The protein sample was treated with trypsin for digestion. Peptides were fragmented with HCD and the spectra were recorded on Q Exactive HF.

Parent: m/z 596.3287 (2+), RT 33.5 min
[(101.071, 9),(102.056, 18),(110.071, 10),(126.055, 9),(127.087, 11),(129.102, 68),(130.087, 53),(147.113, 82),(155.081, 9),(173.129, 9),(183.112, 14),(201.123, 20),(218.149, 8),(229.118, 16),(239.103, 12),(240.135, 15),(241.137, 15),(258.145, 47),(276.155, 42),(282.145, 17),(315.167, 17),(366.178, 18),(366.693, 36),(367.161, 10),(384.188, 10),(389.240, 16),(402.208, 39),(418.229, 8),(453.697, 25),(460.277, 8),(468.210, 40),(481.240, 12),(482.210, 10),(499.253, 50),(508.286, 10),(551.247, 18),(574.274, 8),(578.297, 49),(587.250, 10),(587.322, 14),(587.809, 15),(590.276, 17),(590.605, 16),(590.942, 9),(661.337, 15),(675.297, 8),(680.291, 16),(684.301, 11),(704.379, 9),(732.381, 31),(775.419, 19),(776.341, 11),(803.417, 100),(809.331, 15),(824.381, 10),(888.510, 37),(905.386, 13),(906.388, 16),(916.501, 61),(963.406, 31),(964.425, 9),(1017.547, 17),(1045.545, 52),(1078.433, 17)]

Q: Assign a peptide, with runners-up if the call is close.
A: ARSFAQAAIEK
Match confidence: high, 99%

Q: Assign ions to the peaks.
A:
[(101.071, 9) immonium Q,(102.056, 18) immonium E,(110.071, 10) ?,(126.055, 9) ?,(127.087, 11) ?,(129.102, 68) y1-H2O,(130.087, 53) y1-NH3,(147.113, 82) y1,(155.081, 9) ?,(173.129, 9) ?,(183.112, 14) ?,(201.123, 20) ?,(218.149, 8) ?,(229.118, 16) ?,(239.103, 12) ?,(240.135, 15) ?,(241.137, 15) ?,(258.145, 47) y2-H2O,(276.155, 42) y2,(282.145, 17) ?,(315.167, 17) ?,(366.178, 18) ?,(366.693, 36) b7++,(367.161, 10) ?,(384.188, 10) ?,(389.240, 16) y3,(402.208, 39) b8++,(418.229, 8) ?,(453.697, 25) ?,(460.277, 8) y4,(468.210, 40) ?,(481.240, 12) ?,(482.210, 10) ?,(499.253, 50) ?,(508.286, 10) ?,(551.247, 18) ?,(574.274, 8) ?,(578.297, 49) ?,(587.250, 10) ?,(587.322, 14) parent-H2O++,(587.809, 15) parent-NH3++,(590.276, 17) ?,(590.605, 16) ?,(590.942, 9) ?,(661.337, 15) b6,(675.297, 8) ?,(680.291, 16) ?,(684.301, 11) ?,(704.379, 9) ?,(732.381, 31) b7,(775.419, 19) a8,(776.341, 11) ?,(803.417, 100) b8,(809.331, 15) ?,(824.381, 10) ?,(888.510, 37) a9,(905.386, 13) ?,(906.388, 16) ?,(916.501, 61) b9,(963.406, 31) ?,(964.425, 9) ?,(1017.547, 17) a10,(1045.545, 52) b10,(1078.433, 17) ?]

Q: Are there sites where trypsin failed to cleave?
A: 1, namely after R2.

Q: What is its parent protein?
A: Isoleucine--tRNA ligase, mitochondrial (Iars2, Q8BIJ6), residues 184 to 194.

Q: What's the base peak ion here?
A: The signal at m/z 803.417 is annotated b8: the first 8 residues (ARSFAQAA), charge 1+.

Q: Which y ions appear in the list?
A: y1, y2, y3 and y4.